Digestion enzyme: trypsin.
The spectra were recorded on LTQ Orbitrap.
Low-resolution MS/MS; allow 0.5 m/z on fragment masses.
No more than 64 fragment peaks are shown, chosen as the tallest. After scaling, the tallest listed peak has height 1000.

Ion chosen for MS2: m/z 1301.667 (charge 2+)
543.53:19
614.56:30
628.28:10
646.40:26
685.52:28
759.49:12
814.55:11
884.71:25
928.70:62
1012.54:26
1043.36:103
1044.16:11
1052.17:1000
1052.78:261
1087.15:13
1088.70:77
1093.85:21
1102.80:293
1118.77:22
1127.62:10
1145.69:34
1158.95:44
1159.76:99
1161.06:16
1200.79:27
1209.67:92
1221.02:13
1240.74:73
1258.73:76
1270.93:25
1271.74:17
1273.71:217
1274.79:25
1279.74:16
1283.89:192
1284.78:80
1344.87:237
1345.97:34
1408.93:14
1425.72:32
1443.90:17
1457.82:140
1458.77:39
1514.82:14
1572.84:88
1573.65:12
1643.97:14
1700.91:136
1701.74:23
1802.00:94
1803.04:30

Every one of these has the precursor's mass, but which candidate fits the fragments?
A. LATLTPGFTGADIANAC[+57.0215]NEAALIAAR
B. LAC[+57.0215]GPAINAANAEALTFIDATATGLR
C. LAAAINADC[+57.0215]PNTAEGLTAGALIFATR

Pick A, LATLTPGFTGADIANAC[+57.0215]NEAALIAAR.

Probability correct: 99%
Fragment matches:
y21++: 1052.17
y22++: 1102.80
y13: 1344.87
y12: 1273.71
y14: 1457.82
y17: 1700.91
y21-H2O++: 1043.36
y11: 1159.76
y18: 1802.00
y24++: 1209.67
y15: 1572.84
y10: 1088.70
b13: 1258.73
b13-H2O: 1240.74
y9: 928.70
y14 M+1: 1458.77
y13 M+1: 1345.97
b12: 1145.69
b15-H2O: 1425.72
y18 M+1: 1803.04
y6: 614.56
y7: 685.52
y24-H2O++: 1200.79
b11-H2O: 1012.54
y12 M+1: 1274.79
b9-H2O: 884.71
y17 M+1: 1701.74
y22-H2O++: 1093.85
y5: 543.53
b15: 1443.90
y15 M+1: 1573.65
y8: 814.55